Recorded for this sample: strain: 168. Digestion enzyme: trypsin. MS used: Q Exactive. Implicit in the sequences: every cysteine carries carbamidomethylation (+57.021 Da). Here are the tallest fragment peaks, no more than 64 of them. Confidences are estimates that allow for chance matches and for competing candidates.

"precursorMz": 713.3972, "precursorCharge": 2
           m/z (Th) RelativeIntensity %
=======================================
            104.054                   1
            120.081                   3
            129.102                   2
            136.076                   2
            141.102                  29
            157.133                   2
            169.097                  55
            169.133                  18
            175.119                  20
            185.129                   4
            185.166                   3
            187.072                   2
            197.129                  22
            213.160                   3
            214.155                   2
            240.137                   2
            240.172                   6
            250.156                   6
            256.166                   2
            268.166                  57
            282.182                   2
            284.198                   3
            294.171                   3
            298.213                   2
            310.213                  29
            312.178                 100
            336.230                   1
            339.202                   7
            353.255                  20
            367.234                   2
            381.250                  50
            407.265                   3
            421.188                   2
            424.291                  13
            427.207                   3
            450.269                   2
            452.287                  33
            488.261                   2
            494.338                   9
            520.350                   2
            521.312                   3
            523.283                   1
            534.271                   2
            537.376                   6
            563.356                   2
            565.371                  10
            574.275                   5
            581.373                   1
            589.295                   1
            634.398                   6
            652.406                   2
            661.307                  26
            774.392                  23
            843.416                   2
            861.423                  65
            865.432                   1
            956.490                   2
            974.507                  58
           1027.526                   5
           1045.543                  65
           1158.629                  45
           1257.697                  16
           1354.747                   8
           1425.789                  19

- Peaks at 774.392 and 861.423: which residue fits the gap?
  The observed gap, 87.031, agrees with the residue mass of serine (S), 87.032.

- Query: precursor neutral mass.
  With 1.00728 as the proton mass, (m/z − 1.00728) × 2 = 1424.780 Da.

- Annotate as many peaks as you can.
  y1 +R = 175.119, y2 +H = 312.178, y3 +D = 427.207, y4 +F = 574.275, y5 +S = 661.307, y6 +L = 774.392, y7 +S = 861.423, y8 +L = 974.507, y9 +A = 1045.543, y10 +L = 1158.629, y11 +V = 1257.697, y12 +P = 1354.747, b2 +AP = 169.097, b3 +V = 268.166, b4 +L = 381.250, b5 +A = 452.287, b6 +L = 565.371, b7 +S = 652.406, y7-H2O = 843.416, y8-H2O = 956.490, y9-H2O = 1027.526, b3-H2O = 250.156, b7-H2O = 634.398, a2 = 141.102, a3 = 240.172, a4 = 353.255, a5 = 424.291, a6 = 537.376, precursor = 1425.789, int(LA-CO) = 157.133, int(PV-CO) = 169.133, int(LA) = 185.129, int(VL-CO) = 185.166, int(PV) = 197.129, int(VL) = 213.160, int(VLA) = 284.198, int(LAL) = 298.213, int(PVL) = 310.213, int(PVLAL) = 494.338, imm(F) = 120.081

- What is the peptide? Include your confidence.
  APVLALSLSFDHR
Match probability: 99%

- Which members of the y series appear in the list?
  y1, y2, y3, y4, y5, y6, y7, y8, y9, y10, y11 and y12.

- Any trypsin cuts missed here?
  Missed cleavages: none.

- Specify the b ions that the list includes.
  b2, b3, b4, b5, b6 and b7.